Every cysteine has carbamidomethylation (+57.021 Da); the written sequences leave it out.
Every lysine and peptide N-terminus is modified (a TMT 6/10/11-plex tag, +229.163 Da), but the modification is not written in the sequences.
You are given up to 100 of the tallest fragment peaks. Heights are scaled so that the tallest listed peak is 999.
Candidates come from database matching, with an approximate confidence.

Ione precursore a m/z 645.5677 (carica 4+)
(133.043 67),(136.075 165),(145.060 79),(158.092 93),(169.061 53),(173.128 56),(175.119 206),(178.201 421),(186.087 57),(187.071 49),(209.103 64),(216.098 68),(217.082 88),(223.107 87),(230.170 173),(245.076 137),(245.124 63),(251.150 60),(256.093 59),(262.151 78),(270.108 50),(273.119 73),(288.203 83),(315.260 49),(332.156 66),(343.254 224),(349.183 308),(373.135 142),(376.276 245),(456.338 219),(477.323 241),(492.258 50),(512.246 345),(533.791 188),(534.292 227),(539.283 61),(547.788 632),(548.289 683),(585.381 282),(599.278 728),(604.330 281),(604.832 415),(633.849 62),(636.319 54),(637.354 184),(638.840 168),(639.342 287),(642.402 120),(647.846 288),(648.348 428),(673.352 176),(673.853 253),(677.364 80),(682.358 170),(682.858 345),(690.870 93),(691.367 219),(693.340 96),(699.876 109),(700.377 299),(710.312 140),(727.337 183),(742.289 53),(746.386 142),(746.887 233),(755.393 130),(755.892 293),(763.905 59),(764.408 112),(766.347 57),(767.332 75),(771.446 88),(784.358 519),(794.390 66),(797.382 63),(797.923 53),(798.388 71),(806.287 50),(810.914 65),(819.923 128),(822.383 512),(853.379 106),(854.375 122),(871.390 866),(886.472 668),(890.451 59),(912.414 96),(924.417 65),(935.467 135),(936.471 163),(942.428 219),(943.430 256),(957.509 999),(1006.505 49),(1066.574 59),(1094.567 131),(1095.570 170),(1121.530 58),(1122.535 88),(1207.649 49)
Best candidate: LLEGEDAHLSSQQASGQSYSSR
Conf.: high, 99%
Modified residues: only the fixed ones
Formula: C104[13C]4H172N31[15N]O41
Calculated mass: 2578.2462 Da
Explained intensity: 67%
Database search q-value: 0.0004
Organism: Homo sapiens
Precursor neutral mass: 2578.242 Da
Stretches of unproven order: none
Marked peaks:
* 136.08 = immonium Y
* 145.06 = SG internal
* 158.09 = y1-17
* 169.06 = EG-18 internal
* 175.12 = y1
* 186.09 = GQ internal
* 187.07 = EG internal
* 209.10 = AH internal
* 216.10 = SQ internal
* 217.08 = ED-28 internal
* 230.17 = cleaved tag
* 245.08 = ED internal
* 245.12 = y2-17
* 251.15 = HL internal
* 262.15 = y2
* 273.12 = SGQ internal
* 315.26 = a1
* 332.16 = y3-17
* 343.25 = b1
* 349.18 = y3
* 373.14 = GEDA internal
* 456.34 = b2
* 512.25 = y4
* 547.79 = b8(2+)
* 548.29 = b8(2+)+i
* 585.38 = b3
* 599.28 = y5
* 604.33 = b9(2+)
* 604.83 = b9(2+)+i
* 638.84 = b10-18(2+)
* 642.40 = b4
* 647.85 = b10(2+)
* 648.35 = b10(2+)+i
* 682.36 = b11-18(2+)
* 691.37 = b11(2+)
* 710.31 = y6-17
* 727.34 = y6
* 746.39 = b12-18(2+)
* 746.89 = b12-18(2+)+i
* 755.39 = b12(2+)
* 766.35 = y7-18
* 767.33 = y7-17
* 771.45 = b5
* 784.36 = y7
* 810.91 = b13-17(2+)
* 853.38 = y8-18
* 871.39 = y8
* 886.47 = b6
* 924.42 = y9-18
* 942.43 = y9
* 943.43 = y9+i
* 957.51 = b7
* 1066.57 = a8
* 1094.57 = b8
* 1095.57 = b8+i
* 1207.65 = b9

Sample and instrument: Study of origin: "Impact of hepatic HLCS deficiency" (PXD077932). The sample originates from Mus musculus. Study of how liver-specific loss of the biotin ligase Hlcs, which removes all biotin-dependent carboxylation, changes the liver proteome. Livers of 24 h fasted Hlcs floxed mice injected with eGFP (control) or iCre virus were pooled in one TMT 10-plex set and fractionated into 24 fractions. Experimental condition: run type: fraction series; material: liver; genotype: Hlcs floxed; time: 24 h fasted; tmt mix: eGFP-injected control and iCre-injected Hlcs liver knockout; fraction: 21. Enzyme used for proteolysis: trypsin. Run on Orbitrap Fusion Lumos, fragmented with HCD.